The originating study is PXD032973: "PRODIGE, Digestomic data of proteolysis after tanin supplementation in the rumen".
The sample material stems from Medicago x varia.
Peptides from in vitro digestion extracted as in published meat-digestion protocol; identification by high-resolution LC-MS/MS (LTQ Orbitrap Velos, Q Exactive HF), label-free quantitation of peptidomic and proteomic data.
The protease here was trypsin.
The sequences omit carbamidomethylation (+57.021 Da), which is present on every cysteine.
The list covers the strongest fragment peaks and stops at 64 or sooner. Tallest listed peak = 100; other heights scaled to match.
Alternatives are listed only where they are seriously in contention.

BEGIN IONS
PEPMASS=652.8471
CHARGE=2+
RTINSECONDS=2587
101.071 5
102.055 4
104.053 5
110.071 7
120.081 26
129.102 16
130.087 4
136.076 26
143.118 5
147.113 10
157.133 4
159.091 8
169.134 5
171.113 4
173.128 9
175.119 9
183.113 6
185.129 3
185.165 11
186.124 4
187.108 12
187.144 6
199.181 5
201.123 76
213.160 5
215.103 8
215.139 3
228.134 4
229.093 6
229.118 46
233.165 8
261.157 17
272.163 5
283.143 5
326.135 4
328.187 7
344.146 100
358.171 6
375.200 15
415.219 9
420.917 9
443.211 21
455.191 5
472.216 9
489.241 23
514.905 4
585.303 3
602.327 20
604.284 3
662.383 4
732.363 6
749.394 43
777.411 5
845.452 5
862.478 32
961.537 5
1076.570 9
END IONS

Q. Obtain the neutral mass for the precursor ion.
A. 1303.680 Da, calculated as (m/z − 1.00728) × 2.

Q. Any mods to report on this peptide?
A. Modifications to report: none.

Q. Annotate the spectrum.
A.
147.113  y1 +K
261.157  y2 +N
375.200  y3 +N
489.241  y4 +N
602.327  y5 +I
749.394  y6 +F
862.478  y7 +I
961.537  y8 +V
1076.570  y9 +D
229.118  b2 +DL
344.146  b3 +D
443.211  b4 +V
129.102  y1-H2O
130.087  y1-NH3
358.171  y3-NH3
472.216  y4-NH3
585.303  y5-NH3
732.363  y6-NH3
845.452  y7-NH3
326.135  b3-H2O
201.123  a2
415.219  a4
185.165  int. VI-CO
187.108  int. DV-CO
213.160  int. VI
215.103  int. DV
228.134  int. IN
229.093  int. NN
328.187  int. LDV
120.081  imm F

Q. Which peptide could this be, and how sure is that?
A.
1) DLDVIFINNNK, probability 0.99

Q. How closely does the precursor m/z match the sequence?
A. Theory gives m/z 652.8459; the error is then +1.9 ppm.

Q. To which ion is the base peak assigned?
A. That peak, m/z 344.146, is b3: the first 3 residues (DLD), charge 1+.

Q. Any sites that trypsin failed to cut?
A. Count: 0.

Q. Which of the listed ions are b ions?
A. b2, b3 and b4.